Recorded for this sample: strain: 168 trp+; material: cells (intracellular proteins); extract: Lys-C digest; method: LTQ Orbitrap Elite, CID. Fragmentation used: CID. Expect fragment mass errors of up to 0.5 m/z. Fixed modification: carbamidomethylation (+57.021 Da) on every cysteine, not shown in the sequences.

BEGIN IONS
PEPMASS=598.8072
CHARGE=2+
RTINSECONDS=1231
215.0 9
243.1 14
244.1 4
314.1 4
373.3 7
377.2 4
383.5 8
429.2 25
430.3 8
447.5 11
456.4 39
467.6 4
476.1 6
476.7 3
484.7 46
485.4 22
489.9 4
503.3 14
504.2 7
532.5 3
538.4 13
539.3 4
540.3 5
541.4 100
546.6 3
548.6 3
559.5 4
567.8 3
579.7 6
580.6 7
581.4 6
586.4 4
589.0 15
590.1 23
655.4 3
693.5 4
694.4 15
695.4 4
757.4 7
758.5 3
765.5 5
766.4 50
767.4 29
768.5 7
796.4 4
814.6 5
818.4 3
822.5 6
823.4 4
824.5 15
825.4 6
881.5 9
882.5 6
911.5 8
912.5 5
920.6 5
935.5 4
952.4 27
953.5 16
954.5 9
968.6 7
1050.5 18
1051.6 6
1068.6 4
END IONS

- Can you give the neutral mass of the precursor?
  Result 1195.600 Da; calc: (m/z − 1.00728) × 2.

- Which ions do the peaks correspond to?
  m/z 373.3: y3
m/z 456.4: y8^2+
m/z 484.7: y9^2+
m/z 504.2: y4
m/z 541.4: y10^2+
m/z 590.1: parent-H2O^2+
m/z 693.5: b7
m/z 757.4: y6
m/z 758.5: y6 isotope
m/z 814.6: y7
m/z 824.5: b8
m/z 825.4: b8 isotope
m/z 911.5: y8
m/z 912.5: y8 isotope
m/z 968.6: y9
m/z 1050.5: b10
m/z 1051.6: b10 isotope

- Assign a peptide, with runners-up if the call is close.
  {"DLGPGPRMPEK": "99%"}